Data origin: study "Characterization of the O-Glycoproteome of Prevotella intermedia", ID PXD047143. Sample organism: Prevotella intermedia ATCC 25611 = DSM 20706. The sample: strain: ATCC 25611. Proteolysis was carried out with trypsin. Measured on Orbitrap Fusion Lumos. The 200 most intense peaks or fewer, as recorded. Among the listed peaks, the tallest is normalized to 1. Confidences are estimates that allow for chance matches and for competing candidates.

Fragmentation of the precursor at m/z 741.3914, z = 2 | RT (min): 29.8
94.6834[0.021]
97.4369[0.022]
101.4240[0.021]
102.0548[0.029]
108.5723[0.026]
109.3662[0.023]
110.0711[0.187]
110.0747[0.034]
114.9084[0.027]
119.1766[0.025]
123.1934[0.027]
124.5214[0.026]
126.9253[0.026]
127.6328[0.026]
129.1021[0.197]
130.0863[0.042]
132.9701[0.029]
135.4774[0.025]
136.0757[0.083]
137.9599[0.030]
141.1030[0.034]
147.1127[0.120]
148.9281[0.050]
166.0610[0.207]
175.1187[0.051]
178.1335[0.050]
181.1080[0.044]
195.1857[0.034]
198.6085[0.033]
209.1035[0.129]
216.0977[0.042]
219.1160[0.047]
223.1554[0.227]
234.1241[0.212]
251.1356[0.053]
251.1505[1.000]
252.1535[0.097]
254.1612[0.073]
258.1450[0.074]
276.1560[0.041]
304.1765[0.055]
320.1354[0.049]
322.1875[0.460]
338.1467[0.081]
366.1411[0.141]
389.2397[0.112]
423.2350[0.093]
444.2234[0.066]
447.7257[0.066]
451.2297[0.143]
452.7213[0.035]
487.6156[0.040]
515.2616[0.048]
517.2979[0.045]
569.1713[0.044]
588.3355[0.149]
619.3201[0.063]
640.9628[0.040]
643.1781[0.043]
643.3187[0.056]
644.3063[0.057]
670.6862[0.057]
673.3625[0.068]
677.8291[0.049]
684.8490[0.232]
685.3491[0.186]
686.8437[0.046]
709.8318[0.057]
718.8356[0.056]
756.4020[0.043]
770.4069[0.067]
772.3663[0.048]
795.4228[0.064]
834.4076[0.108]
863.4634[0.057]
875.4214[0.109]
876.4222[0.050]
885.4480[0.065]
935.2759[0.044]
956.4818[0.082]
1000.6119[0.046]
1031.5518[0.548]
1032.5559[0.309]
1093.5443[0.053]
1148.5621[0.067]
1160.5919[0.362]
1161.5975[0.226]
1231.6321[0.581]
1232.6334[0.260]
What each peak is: no ion series assigned
Leading candidate: no peptide assigned